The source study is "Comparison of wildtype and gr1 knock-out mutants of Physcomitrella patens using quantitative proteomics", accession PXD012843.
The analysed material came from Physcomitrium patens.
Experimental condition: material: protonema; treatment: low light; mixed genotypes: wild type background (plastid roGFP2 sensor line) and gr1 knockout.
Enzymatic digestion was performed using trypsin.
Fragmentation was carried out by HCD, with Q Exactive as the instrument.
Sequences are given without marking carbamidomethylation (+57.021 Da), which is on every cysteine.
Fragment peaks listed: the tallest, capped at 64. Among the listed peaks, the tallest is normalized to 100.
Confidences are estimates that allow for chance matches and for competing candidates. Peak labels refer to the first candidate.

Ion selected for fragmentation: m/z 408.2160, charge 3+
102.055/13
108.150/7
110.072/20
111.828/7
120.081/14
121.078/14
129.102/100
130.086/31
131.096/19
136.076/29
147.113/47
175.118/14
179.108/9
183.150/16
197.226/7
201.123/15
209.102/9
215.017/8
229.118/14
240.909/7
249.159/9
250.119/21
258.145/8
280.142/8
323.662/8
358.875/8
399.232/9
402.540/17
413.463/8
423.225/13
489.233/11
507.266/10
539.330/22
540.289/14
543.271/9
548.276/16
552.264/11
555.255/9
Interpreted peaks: Imm-E at 102.055, Imm-F at 120.081, y1-H2O at 129.102, y1-NH3 at 130.086, y1 at 147.113, b3++ at 179.108, y2-H2O at 258.145, parent-NH3+++ at 402.540, y3 at 423.225, y8-H2O++ at 489.233, b5 at 543.271, y4 at 552.264
Interpretation: KVEADKEFEK (confidence 99%)
PTMs: none
Molecular formula: C54H87N13O19
Monoisotopic mass: 1221.6241 Da
Backbone bonds with an ion: 5 of 9
From protein: Hyaluronan/mRNA-binding protein domain-containing protein (LOC112293191, A9U338)
Residues: 274-283
Taxon: Physcomitrium patens
Measured neutral mass: 1221.626 Da